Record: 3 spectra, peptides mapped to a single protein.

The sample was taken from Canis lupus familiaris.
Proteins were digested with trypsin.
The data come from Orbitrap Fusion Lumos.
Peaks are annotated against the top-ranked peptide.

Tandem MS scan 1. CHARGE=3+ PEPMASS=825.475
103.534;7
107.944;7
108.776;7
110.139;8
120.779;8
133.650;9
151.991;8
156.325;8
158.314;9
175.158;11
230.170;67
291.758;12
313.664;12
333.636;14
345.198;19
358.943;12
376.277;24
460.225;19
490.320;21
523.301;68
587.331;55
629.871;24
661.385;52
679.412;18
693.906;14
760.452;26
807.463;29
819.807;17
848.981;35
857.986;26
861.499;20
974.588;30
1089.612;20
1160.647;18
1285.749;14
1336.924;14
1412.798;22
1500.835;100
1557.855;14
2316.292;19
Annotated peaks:
  376.277 y1 +K[TMT6plex]
  490.320 y2 +N
  661.385 y4 +GN
  760.452 y5 +V
  861.499 y6 +T
  974.588 y7 +L
  1089.612 y8 +D
  345.198 b1 +[TMT6plex]-D
  460.225 b2 +D
  523.301 b5++ +LK[TMT6plex]D
  587.331 b6++ +Q
  1500.835 b9 +IVD
  807.463 b10++ +L
  857.986 b11++ +T
  1412.798 y11-NH3
  848.981 b11-H2O++
  819.807 p-NH3+++
  230.170 whole tag
Top candidate: [TMT6plex]-DDLK[TMT6plex]DQIVDLTVGNNK[TMT6plex]
Confidence: secure, 99%

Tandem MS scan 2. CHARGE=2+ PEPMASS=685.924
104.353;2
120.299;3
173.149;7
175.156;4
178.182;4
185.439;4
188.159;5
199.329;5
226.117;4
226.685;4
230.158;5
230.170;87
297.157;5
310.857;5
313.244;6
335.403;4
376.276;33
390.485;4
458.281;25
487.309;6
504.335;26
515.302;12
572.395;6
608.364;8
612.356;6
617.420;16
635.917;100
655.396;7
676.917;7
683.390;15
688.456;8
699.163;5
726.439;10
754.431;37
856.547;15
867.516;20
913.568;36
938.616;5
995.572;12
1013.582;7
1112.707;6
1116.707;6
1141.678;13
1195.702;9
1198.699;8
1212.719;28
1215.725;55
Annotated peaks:
  376.276 y1 +K[TMT6plex]
  504.335 y2 +Q
  617.420 y3 +I
  688.456 y4 +A
  856.547 y6 +PA
  913.568 y7 +G
  458.281 b1 +[TMT6plex]-K[Succinyl]
  515.302 b2 +G
  612.356 b3 +P
  683.390 b4 +A
  754.431 b5 +A
  867.516 b6 +I
  995.572 b7 +Q
  487.309 a2
  655.396 a4
  726.439 a5
  676.917 p-H2O++
  226.117 int. GPA
  297.157 int. GPAA
  230.170 whole tag
Top candidate: [TMT6plex]-K[Succinyl]GPAAIQK[TMT6plex]
Confidence: probable, 90%

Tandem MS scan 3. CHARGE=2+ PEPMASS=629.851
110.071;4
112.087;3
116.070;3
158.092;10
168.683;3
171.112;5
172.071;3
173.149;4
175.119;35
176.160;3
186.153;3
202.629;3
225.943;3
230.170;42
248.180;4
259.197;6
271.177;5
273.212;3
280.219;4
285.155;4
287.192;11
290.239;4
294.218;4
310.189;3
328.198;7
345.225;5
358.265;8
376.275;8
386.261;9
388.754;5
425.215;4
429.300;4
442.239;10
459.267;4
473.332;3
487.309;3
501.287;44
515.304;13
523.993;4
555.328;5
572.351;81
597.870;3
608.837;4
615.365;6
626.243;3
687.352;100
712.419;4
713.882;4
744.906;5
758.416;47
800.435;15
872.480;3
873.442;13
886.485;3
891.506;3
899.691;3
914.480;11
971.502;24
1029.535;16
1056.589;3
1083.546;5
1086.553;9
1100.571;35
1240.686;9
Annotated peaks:
  175.119 y1 +R
  345.225 y3 +GL
  459.267 y4 +N
  572.351 y5 +I
  758.416 y7 +AD
  873.442 y8 +D
  287.192 b1 +[TMT6plex]-G
  386.261 b2 +V
  501.287 b3 +D
  687.352 b5 +AD
  800.435 b6 +I
  914.480 b7 +N
  971.502 b8 +G
  158.092 y1-NH3
  271.177 y2-NH3
  328.198 y3-NH3
  442.239 y4-NH3
  555.328 y5-NH3
  259.197 a1
  358.265 a2
  886.485 a7
  171.112 int. GL
  172.071 int. NG
  285.155 int. ING
  112.087 immonium R-NH3
  230.170 whole tag
Top candidate: [TMT6plex]-GVDADINGLR
Confidence: secure, 99%

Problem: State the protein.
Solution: Keratin, type I cytoskeletal 9 (KRT9, P35527, Homo sapiens).

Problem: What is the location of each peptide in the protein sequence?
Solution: KGPAAIQK (192-199), DDLKDQIVDLTVGNNK (209-224), GVDADINGLR (252-261).

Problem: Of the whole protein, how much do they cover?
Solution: The peptides include 34 of the 623 residues of the protein (5%).